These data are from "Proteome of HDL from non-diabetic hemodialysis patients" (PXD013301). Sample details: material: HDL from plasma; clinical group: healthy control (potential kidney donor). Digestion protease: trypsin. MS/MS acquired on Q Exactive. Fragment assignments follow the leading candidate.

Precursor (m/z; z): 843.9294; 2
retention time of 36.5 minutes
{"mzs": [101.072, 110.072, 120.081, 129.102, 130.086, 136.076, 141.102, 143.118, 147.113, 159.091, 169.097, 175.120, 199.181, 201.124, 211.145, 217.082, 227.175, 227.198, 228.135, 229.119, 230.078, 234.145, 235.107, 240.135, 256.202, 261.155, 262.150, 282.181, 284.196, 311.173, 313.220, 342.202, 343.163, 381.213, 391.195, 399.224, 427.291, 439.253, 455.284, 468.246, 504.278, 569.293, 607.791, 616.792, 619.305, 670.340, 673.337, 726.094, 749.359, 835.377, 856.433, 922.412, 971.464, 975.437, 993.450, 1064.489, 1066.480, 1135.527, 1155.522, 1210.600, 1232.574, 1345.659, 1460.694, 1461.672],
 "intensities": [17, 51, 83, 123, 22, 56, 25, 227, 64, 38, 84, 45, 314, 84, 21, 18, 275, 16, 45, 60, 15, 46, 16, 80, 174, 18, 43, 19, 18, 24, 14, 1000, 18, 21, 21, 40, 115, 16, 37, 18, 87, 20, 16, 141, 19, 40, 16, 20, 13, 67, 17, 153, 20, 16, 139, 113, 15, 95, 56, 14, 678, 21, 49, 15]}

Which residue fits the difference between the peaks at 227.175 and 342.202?
Peak-to-peak difference 115.027; matches aspartate (D), residue mass 115.027.

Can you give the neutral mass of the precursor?
The value is 1685.844 Da, the product of (m/z − 1.00728) and 2.

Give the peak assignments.
141.10 is internal PA-CO; 169.10 is internal PA; 199.18 is a2; 201.12 is internal LD-CO; 211.15 is internal LP; 217.08 is internal SE; 227.18 is b2; 229.12 is internal LD; 240.14 is internal PAA; 262.15 is y2; 282.18 is internal LPA; 311.17 is internal PAAA; 342.20 is b3; 391.20 is y3; 427.29 is a4; 439.25 is internal LDLP; 455.28 is b4; 504.28 is y4; 607.79 is y12-H2O^2; 616.79 is y12^2; 619.31 is y5; 673.34 is y13^2; 835.38 is y7; 922.41 is y8; 975.44 is y9-H2O; 993.45 is y9; 1064.49 is y10; 1135.53 is y11; 1232.57 is y12; 1345.66 is y13; 1460.69 is y14

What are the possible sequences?
1. LLDLPAAASSEDIERS - 0.99

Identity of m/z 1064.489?
The annotation at m/z 1064.489 is y10, which stands for the last 10 residues (AASSEDIERS), charge 1+.

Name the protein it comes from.
Galanin peptides (GAL, P22466), residues 108 to 123.

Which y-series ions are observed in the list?
y2, y3, y4, y5, y7, y8, y9, y10, y11, y12, y13 and y14.

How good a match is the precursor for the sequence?
The error is -1.7 ppm relative to the theoretical m/z of 843.9309.